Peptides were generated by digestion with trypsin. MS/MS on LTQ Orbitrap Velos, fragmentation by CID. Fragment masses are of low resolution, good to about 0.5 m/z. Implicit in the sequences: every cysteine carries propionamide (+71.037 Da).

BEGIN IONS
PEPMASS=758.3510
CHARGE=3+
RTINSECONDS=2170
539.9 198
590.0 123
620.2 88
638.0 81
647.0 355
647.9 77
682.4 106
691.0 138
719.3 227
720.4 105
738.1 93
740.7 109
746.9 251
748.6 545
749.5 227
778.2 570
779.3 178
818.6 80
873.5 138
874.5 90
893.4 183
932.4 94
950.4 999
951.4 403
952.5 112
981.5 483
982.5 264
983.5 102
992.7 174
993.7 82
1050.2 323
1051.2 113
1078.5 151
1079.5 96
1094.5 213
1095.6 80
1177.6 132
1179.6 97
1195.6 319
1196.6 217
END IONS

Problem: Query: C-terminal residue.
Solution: It is arginine (R).

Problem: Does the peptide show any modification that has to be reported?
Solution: No modifications to list.

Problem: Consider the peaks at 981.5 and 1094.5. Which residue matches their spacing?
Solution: The match is leucine or isoleucine (L/I): gap 113.0, residue mass 113.1.

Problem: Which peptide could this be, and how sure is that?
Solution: YIGRNDFDLTKGDGTSNEDR
Confidence: 99%

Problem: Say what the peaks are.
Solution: 620.2 (y5), 893.4 (y8), 950.4 (y9), 1078.5 (y10), 539.9 (y10^2), 1179.6 (y11), 647.0 (y12^2), 719.3 (b6), 981.5 (b8), 1094.5 (b9), 1195.6 (b10), 691.0 (b12^2), 748.6 (b13^2), 992.7 (b18^2), 1050.2 (b19^2), 932.4 (y9-18), 1177.6 (b10-18), 818.6 (b15-18^2), 778.2 (y7 or y14^2), 720.4 (b6+i), 951.4 (y9+i), 982.5 (b8+i), 1079.5 (y10+i), 1095.6 (b9+i), 1196.6 (b10+i)